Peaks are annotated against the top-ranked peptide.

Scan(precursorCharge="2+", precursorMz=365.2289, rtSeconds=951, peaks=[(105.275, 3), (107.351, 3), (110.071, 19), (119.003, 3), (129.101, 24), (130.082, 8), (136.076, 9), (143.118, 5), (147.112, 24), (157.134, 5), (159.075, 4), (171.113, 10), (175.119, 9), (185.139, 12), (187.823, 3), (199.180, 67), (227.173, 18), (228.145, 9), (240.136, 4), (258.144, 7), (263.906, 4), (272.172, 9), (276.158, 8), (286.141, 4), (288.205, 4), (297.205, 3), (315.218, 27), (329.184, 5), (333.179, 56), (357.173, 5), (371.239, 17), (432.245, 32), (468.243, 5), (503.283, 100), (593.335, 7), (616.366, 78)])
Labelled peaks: 147.112 [y1 +K], 276.158 [y2 +E], 333.179 [y3 +G], 432.245 [y4 +V], 503.283 [y5 +A], 616.366 [y6 +L], 227.173 [b2 +IL], 129.101 [y1-H2O], 258.144 [y2-H2O], 199.180 [a2], 143.118 [int(AV-CO)], 171.113 [int(AV)], 286.141 [int(VGE)]
Top hit: ILAVGEK
Assignment confidence: 99%
Alternatives: none
Calculated mass: 728.4432 Da
Error: +0.0 ppm
Bond coverage: 6 of 6
Stretches of unproven order: none

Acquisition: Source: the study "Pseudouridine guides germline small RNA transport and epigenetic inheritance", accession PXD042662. The sample was sourced from Arabidopsis thaliana. The sample: extract: anti-GFP immunoprecipitation. The digesting enzyme was trypsin. Acquired on Orbitrap Exploris 480.